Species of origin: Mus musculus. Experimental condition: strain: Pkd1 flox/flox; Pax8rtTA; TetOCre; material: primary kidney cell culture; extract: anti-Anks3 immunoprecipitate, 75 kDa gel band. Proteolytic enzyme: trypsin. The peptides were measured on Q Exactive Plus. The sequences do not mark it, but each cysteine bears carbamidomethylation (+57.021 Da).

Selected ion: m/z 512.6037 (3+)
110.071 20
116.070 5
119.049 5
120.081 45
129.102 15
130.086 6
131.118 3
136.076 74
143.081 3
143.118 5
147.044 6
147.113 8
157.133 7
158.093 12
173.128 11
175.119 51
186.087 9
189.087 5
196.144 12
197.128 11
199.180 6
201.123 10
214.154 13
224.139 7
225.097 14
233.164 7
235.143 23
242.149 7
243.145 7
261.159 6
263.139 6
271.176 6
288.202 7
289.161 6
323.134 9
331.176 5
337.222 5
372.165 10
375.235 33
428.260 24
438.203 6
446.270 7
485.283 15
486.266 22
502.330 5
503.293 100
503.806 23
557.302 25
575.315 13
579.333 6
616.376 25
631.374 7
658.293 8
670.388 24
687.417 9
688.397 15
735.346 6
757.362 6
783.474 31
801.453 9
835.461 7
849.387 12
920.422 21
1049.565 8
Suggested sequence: YVSHFTNALQSIR (very high, 99%)
Modifications: none
Molecular formula: C69H106N20O20
Monoisotopic mass: 1534.7892 Da
Mass error: +0.0 ppm
Share of listed intensity explained: 65%
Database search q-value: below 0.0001
Taxon: Mus musculus
Marked peaks: 175.119 -> y_1; 288.202 -> y_2; 375.235 -> y_3; 503.293 -> y_4; 616.376 -> y_5; 687.417 -> y_6; 801.453 -> y_7; 1049.565 -> y_9; 263.139 -> b_2; 735.346 -> b_6; 849.387 -> b_7; 920.422 -> b_8; 158.093 -> y_1-NH3; 271.176 -> y_2-NH3; 485.283 -> y_4-H2O; 486.266 -> y_4-NH3; 243.145 -> y_4-H2O++; 670.388 -> y_6-NH3; 235.143 -> a_2; 173.128 -> SI-CO internal; 186.087 -> NA internal; 201.123 -> SI internal; 214.154 -> LQ-CO internal; 225.097 -> SH internal; 242.149 -> LQ internal; 372.165 -> SHF internal; 110.071 -> H immonium; 120.081 -> F immonium; 136.076 -> Y immonium